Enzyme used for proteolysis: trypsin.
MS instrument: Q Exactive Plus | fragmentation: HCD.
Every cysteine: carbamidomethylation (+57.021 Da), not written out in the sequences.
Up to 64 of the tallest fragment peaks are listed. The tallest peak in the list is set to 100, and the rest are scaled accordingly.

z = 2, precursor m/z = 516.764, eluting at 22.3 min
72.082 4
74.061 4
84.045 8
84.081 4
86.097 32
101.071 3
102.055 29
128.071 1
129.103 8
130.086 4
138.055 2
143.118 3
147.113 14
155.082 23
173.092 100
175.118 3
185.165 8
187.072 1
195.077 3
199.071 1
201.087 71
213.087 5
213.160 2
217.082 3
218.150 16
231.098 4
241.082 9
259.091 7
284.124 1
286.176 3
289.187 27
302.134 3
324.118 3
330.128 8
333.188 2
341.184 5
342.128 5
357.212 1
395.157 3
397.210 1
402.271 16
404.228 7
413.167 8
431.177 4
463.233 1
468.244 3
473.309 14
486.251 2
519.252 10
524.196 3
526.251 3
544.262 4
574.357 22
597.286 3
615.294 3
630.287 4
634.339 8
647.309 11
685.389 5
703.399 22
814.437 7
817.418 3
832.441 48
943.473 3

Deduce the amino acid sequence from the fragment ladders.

Precursor neutral mass is 1031.513 Da (m/z 516.764, charge state 2+).

y ions in order from the C-terminus, measured from water plus a proton (19.018):
y1 147.113: +128.095 = K
y2 218.150: +71.037 = A
y3 289.187: +71.037 = A
y4 402.271: +113.084 = L/I
y5 473.309: +71.038 = A
y6 574.357: +101.048 = T
y7 703.399: +129.042 = E
y8 832.441: +129.042 = E
Whole peptide (MH+) minus the last y ion: 200.08 = possibly A + E

With a proton (1.007) as the starting point, the b ladder from the N-terminus reads:
b2 201.087: +200.080 = possibly A + E
b3 330.128: +129.041 = E

These singly charged ions give only part of the sequence: {200.080}EETALAAK. Each L may be isoleucine.

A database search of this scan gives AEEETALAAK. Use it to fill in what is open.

Gap 200.080 -> AE (200.080)
Its calculated mass is 1031.514 Da, and the precursor gives 1031.513.

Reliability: confident, 99%
Matched peaks: 147.113 y1 | 218.150 y2 | 289.187 y3 | 402.271 y4 | 473.309 y5 | 574.357 y6 | 703.399 y7 | 832.441 y8 | 201.087 b2 | 330.128 b3 | 129.103 y1-H2O | 130.086 y1-NH3 | 685.389 y7-H2O | 814.437 y8-H2O | 943.473 y9-H2O | 173.092 a2 | 302.134 a3 | 213.087 ET-H2O internal | 231.098 ET internal | 241.082 EE-H2O internal | 259.091 EE internal | 286.176 TAL internal | 357.212 TALA internal | 431.177 EETA internal | 74.061 imm T | 84.045 imm E-H2O | 84.081 imm K-NH3 | 86.097 imm L/I | 102.055 imm E